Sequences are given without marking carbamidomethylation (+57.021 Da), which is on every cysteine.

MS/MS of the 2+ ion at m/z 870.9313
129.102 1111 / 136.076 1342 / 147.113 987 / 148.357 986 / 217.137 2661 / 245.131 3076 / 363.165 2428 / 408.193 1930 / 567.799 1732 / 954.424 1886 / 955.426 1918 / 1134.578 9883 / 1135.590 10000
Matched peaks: 147.113 [y1+ +K]; 1134.578 [y11+]; 567.799 [y11++]; 245.131 [b2+ +MI]; 408.193 [b3+ +Y]; 129.102 [y1-H2O+]; 217.137 [a2+]; 363.165 [YAQ internal]; 136.076 [imm Y]; 1135.590 [y11+ isotope]
Peptide call: MIYAQPGQEGSVVSFK
ID confidence: 0.90
Competing matches: none in contention
Modifications: none
Chemical formula: C78H121N19O24S
Theoretical neutral mass: 1739.8553 Da
Mass error: -4.1 ppm
Cleavages seen: 4 of 15
Neutral mass: 1739.848 Da

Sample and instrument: The proteins were cleaved with trypsin. Acquisition instrument: Q Exactive.